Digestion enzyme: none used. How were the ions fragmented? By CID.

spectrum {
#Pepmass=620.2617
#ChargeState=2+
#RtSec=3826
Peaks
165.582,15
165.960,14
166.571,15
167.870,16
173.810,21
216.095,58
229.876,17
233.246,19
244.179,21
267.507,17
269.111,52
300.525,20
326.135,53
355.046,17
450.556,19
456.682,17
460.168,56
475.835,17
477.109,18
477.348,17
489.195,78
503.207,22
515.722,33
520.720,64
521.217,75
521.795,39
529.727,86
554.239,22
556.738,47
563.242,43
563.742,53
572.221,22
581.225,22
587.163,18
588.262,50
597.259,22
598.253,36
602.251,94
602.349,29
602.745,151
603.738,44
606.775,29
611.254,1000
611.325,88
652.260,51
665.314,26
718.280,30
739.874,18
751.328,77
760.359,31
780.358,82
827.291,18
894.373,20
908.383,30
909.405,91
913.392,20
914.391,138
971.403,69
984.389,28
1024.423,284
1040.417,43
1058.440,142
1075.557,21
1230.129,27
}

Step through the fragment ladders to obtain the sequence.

Precursor neutral mass is 1238.509 Da (m/z 620.2617, charge state 2+).

Reading the y ions from the C-terminus, with water plus a proton (19.018) as the start:
y2 269.111: +250.093 = a gap, perhaps C + F, or S + Y
y3 326.135: +57.024 = G
y4 489.195: +163.060 = Y
y5 652.260: +163.065 = Y
y6 780.358: +128.098 = K
y7 909.405: +129.047 = E
y8 1024.423: +115.018 = D
Intact peptide (MH+) less the final y ion: 215.09 = a gap, perhaps N + T, or Q + S

b series (read from the N-terminus; start 1.007, a proton):
b2 216.095: +215.088 = a gap, perhaps N + T, or Q + S
b4 460.168: +244.073 = a gap, perhaps D + E, or M(+15.99) + P
b5 588.262: +128.094 = K
b6 751.328: +163.066 = Y
b7 914.391: +163.063 = Y
b8 971.403: +57.012 = G
b9 1058.440: +87.037 = S
Last b ion to whole peptide (MH+, less water): 163.07 = Y

These singly charged ions give only part of the sequence: (215.088 Da)DEKYYGSY.

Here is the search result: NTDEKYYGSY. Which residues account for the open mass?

- NT: calculated 215.091, observed 215.088
Its calculated mass is 1238.509 Da, and the precursor gives 1238.509.

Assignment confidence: near certain, 99%
Fragment ions: b(2) = 216.095, y(2) = 269.111, y(3) = 326.135, b(4) = 460.168, y(4) = 489.195, b(9)-H2O^2+ = 520.720, b(9)-NH3^2+ = 521.217, b(9)^2+ = 529.727, y(9)-H2O^2+ = 554.239, y(9)^2+ = 563.242, y(9)^2+ isotope = 563.742, b(5) = 588.262, p-H2O^2+ = 611.254, y(5) = 652.260, b(6) = 751.328, y(6) = 780.358, y(7) = 909.405, b(7) = 914.391, b(8) = 971.403, y(8) = 1024.423, b(9)-H2O = 1040.417, b(9) = 1058.440